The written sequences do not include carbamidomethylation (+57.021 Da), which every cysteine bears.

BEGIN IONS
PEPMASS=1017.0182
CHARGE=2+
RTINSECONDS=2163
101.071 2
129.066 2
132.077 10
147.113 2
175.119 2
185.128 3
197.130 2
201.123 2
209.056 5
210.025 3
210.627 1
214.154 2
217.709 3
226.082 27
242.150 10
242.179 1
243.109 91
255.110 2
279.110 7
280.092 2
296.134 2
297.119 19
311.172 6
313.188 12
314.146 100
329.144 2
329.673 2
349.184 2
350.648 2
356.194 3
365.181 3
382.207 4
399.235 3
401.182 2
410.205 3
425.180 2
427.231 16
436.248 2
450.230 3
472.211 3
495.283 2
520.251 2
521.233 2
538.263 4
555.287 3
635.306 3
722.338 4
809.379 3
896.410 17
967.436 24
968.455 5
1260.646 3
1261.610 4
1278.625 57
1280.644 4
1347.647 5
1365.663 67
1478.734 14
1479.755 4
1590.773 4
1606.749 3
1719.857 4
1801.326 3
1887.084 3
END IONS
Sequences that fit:
  NQAIQISPTIASSSGQTSSR - confident, 99%
Mods: none | Elemental formula: C82H141N27O33 | Order taken from the database: N1-Q2, P8-I10, G15-Q16
Annotated peaks: 101.071 = imm. Q, 175.119 = y1, 185.128 = internal-AI, 201.123 = internal-IS, 214.154 = internal-IQ-CO, 226.082 = b2-NH3, 242.150 = internal-IQ, 243.109 = b2, 296.134 = b3-H2O, 297.119 = b3-NH3, 313.188 = internal-QAI, 314.146 = b3, 349.184 = y3, 399.235 = a4, 410.205 = b4-NH3, 427.231 = b4, 450.230 = y4, 538.263 = b5-NH3, 555.287 = b5, 635.306 = y6, 722.338 = y7, 809.379 = y8, 896.410 = y9, 967.436 = y10, 1261.610 = y13-NH3, 1278.625 = y13, 1347.647 = y14-H2O, 1365.663 = y14, 1478.734 = y15, 1719.857 = y17

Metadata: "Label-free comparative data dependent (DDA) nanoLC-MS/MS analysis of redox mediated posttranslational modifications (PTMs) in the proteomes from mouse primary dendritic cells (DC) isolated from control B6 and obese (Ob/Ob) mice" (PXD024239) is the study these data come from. Sample organism: Mus musculus. Splenic dendritic cells (Flt3-L expanded) lysed; reduced (TCEP), alkylated (iodoacetamide), digested with Lys-C, trypsin and Glu-C; C18 desalted. Easy nLC 1000, 120 min gradient, Q Exactive HF positive DDA top15 HCD; technical duplicates. Protein cleavage by trypsin. The instrument in this experiment was Q Exactive HF.